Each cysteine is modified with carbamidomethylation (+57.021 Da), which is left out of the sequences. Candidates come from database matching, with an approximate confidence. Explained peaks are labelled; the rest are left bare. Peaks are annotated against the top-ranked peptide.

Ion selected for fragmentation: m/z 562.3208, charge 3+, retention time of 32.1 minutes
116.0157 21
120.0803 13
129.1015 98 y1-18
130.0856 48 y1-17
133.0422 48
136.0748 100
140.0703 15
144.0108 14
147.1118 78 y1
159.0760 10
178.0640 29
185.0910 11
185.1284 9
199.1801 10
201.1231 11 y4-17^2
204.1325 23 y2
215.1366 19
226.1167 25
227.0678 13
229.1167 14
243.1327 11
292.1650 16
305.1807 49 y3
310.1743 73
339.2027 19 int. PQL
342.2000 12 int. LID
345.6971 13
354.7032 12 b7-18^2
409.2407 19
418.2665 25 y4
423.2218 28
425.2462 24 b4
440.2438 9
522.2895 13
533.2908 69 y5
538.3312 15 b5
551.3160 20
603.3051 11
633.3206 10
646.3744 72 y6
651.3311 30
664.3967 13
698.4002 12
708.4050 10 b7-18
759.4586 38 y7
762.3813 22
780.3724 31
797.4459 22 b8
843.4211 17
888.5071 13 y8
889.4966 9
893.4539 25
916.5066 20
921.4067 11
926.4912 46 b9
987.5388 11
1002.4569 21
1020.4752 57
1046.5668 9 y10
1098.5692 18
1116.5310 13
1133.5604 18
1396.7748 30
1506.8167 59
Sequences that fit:
  KAPQLTSAELIDLTGK [very strong]
Modifications: none
Calculated mass: 1683.9407 Da
Intensity explained: 41%
Bonds covered: 11 of 15
Protein match: Alpha-fetoprotein (Afp, P02772)
Residues: 434-449
Neutral mass: 1683.941 Da
Residues the ladder does not order: K1-Q4, S7-A8
Further peaks fit a co-eluting peptide: ETLEEVFEK [z=2] - y3 423.22, y4 522.29, y5 651.33, y6 780.37, y7 893.45

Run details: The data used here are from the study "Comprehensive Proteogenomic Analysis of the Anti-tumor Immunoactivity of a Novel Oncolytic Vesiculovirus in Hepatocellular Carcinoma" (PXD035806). Origin (species): Mus musculus. Sample details: extract: FFPE tissue, SDS lysis, FASP trypsin digestion. Peptides were generated by digestion with trypsin. Spectra were acquired on Orbitrap Exploris 480.